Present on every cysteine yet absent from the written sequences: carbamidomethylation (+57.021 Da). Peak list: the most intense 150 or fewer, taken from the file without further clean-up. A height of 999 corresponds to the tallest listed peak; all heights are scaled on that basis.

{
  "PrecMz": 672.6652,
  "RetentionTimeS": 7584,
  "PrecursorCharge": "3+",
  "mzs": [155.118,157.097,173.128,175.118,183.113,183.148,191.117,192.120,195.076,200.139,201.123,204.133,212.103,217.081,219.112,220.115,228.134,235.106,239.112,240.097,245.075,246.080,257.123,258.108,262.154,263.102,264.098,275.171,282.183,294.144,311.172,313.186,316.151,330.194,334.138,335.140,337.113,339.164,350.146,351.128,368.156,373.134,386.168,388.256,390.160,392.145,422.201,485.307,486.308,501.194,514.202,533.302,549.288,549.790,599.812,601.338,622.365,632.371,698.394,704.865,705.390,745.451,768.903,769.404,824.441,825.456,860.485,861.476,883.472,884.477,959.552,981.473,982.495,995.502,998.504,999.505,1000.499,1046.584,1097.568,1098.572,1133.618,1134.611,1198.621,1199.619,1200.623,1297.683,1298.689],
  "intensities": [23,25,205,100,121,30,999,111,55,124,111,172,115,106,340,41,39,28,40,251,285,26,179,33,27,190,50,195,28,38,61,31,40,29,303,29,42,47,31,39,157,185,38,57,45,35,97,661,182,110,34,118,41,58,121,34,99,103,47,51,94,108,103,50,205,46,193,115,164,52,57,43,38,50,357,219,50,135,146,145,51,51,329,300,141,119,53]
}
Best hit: AFDEQQVTVDFNHPLAGK
ID confidence: 0.99
Other possibilities: none
Mods: none | Elemental formula: C90H134N24O29 | Matched intensity: 75% | Backbone bonds with an ion: 12 of 17 | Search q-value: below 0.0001 | Protein match: Peptidyl-prolyl cis-trans isomerase (PA4558, Q9HVM6) | Measured neutral mass: 2014.974 Da | Order not fixed by the main ion series: A1-F2, E4-Q6, F11-N12, G17-K18
Fragment annotation: 204.13 [y2] | 275.17 [y3] | 388.26 [y4] | 485.31 [y5] | 622.37 [y6] | 883.47 [y8] | 998.50 [y9] | 1097.57 [y10] | 549.29 [y10++] | 1198.62 [y11] | 599.81 [y11++] | 1297.68 [y12] | 219.11 [b2] | 334.14 [b3] | 981.47 [y9-NH3] | 704.87 [y13-NH3++] | 191.12 [a2] | 173.13 [internal VT-CO] | 183.11 [internal VT-H2O] | 200.14 [internal QV-CO] | 201.12 [internal VT] | 217.08 [internal DE-CO] | 228.13 [internal QV] | 235.11 [internal FD-CO] | 240.10 [internal EQ-H2O] | 245.08 [internal DE] | 257.12 [internal QQ] | 258.11 [internal EQ] | 263.10 [internal FD] | 282.18 [internal PLA] | 316.15 [internal TVD] | 368.16 [internal EQQ-H2O] | 373.13 [internal DEQ] | 386.17 [internal EQQ] | 392.15 [internal FDE] | 501.19 [internal DEQQ] | 514.20 [internal DFNH] | 192.12 [a2 isotope] | 220.12 [b2 isotope] | 246.08 [internal DE isotope] | 335.14 [b3 isotope] | 486.31 [y5 isotope] | 884.48 [y8 isotope] | 999.51 [y9 isotope] | 1098.57 [y10 isotope] | 1199.62 [y11 isotope] | 1200.62 [y11 2nd isotope] | 1298.69 [y12 isotope]

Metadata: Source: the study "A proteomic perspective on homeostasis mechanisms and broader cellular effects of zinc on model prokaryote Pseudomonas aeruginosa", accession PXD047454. Species sampled: Pseudomonas aeruginosa PAO1. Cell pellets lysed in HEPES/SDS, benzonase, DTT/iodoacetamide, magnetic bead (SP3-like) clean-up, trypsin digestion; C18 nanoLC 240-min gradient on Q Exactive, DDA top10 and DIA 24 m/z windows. Conditions of this sample: material: cells; medium: M9 minimal medium; time: 16 h (mid-log phase). The proteins had been digested by trypsin. Instrument = Q Exactive.